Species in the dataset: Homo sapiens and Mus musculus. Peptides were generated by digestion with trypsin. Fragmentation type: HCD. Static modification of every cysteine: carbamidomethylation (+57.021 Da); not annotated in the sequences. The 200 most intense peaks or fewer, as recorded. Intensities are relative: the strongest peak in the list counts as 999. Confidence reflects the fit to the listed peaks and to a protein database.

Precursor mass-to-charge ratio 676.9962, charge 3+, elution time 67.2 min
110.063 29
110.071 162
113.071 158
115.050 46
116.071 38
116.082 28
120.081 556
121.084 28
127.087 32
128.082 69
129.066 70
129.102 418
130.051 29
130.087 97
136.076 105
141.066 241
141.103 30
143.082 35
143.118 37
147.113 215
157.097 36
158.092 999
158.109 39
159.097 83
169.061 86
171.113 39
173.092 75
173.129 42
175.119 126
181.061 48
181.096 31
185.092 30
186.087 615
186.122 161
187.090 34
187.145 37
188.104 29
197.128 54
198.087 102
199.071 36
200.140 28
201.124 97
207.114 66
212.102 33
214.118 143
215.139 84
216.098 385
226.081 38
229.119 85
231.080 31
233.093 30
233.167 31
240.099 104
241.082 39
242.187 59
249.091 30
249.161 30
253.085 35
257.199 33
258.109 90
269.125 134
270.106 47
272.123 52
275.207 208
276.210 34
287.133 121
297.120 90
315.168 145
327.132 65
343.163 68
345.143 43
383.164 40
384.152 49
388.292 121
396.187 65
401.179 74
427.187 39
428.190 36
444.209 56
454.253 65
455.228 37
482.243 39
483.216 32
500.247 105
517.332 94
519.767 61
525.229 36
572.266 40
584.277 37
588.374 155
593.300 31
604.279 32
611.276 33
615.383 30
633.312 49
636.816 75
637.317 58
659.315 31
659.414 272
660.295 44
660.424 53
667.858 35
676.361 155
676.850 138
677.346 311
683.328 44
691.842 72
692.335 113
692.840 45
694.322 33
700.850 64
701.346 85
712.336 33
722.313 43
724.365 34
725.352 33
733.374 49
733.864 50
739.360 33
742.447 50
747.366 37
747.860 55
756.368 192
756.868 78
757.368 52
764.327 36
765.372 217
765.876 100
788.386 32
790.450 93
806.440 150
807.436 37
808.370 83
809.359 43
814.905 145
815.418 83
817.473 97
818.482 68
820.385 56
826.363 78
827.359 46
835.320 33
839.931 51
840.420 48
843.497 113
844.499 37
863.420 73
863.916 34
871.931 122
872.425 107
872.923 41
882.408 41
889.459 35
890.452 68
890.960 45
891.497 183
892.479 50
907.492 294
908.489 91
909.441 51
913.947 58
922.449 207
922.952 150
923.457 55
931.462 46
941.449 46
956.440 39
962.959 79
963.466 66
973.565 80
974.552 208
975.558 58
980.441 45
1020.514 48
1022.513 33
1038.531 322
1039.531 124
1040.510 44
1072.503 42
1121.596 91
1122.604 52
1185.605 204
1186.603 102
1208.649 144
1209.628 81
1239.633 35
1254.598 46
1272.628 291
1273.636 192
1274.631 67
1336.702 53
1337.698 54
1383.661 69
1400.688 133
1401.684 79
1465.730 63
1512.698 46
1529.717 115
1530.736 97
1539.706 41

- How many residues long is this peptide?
  Number of residues: 18.

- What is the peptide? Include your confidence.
  NATNVEQSFMTM[+15.9949]AAEIKK
Estimated confidence: high
Also possible: NATNVEQSFM[+15.9949]TMAAEIKK, very low
Localization is not certain.

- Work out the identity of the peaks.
  147.11: y1 +K; 275.21: y2 +K; 388.29: y3 +I; 517.33: y4 +E; 588.37: y5 +A; 659.41: y6 +A; 806.44: y7 +M[+15.9949]; 907.49: y8 +T; 454.25: y8++; 1038.53: y9 +M; 519.77: y9++; 1185.61: y10 +F; 593.30: y10++; 1272.63: y11 +S; 636.82: y11++; 1400.69: y12 +Q; 700.85: y12++; 1529.72: y13 +E; 765.37: y13++; 814.91: y14++ +V; 871.93: y15++ +N; 922.45: y16++ +T; 186.09: b2 +NA; 287.13: b3 +T; 401.18: b4 +N; 500.25: b5 +V; 129.10: y1-H2O; 130.09: y1-NH3; 257.20: y2-H2O; 742.45: y7-CH4SO; 843.50: y8-CH4SO; 890.45: y8-NH3; 1020.51: y9-H2O; 1121.60: y10-CH4SO; 1383.66: y12-NH3; 691.84: y12-H2O++; 692.34: y12-NH3++; 1465.73: y13-CH4SO; 1512.70: y13-NH3; 733.37: y13-CH4SO++; 756.37: y13-H2O++; 839.93: y15-CH4SO++; 863.42: y15-NH3++; 913.95: y16-NH3++; 169.06: b2-NH3; 269.13: b3-H2O; 270.11: b3-NH3; 383.16: b4-H2O; 384.15: b4-NH3; 482.24: b5-H2O; 483.22: b5-NH3; 611.28: b6-H2O; 826.36: b8-H2O; 158.09: a2; 143.08: int(AA); 173.09: int(AT); 186.12: int(NV-CO); 188.10: int(TN-CO); 198.09: int(TN-H2O); 201.12: int(VE-CO); 214.12: int(NV); 216.10: int(TN); 229.12: int(VE); 231.08: int(TM[+15.9949]-H2O); 233.09: int(MT); 240.10: int(EQ-H2O); 242.19: int(IK); 249.09: int(TM[+15.9949]); 258.11: int(EQ); 272.12: int(AAE); 315.17: int(TNV); 327.13: int(EQS-H2O); 343.16: int(NVE); 345.14: int(EQS); 444.21: int(TNVE); 120.08: imm F; 121.08: imm F iso1; 159.10: a2 iso1; 187.09: b2 iso1; 276.21: y2 iso1; 637.32: y11++ iso1; 692.84: y12-NH3++ iso1; 756.87: y13-H2O++ iso1; 757.37: y13-H2O++ iso2; 765.88: y13++ iso1; 827.36: b8-H2O iso1; 844.50: y8-CH4SO iso1; 863.92: y15-NH3++ iso1; 908.49: y8 iso1; 922.95: y16++ iso1; 923.46: y16++ iso2; 1039.53: y9 iso1; 1122.60: y10-CH4SO iso1; 1186.60: y10 iso1; 1273.64: y11 iso1; 1274.63: y11 iso2; 1401.68: y12 iso1

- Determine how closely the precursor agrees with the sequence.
  Calc. m/z 676.9958, error +0.6 ppm.

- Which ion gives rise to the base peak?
  m/z 158.092: a2, the first 2 residues (NA), charge 1+, minus CO.

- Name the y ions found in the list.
  y1, y2, y3, y4, y5, y6, y7, y8, y9, y10, y11, y12, y13, y14, y15 and y16.

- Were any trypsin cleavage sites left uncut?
  1 in total, after K17.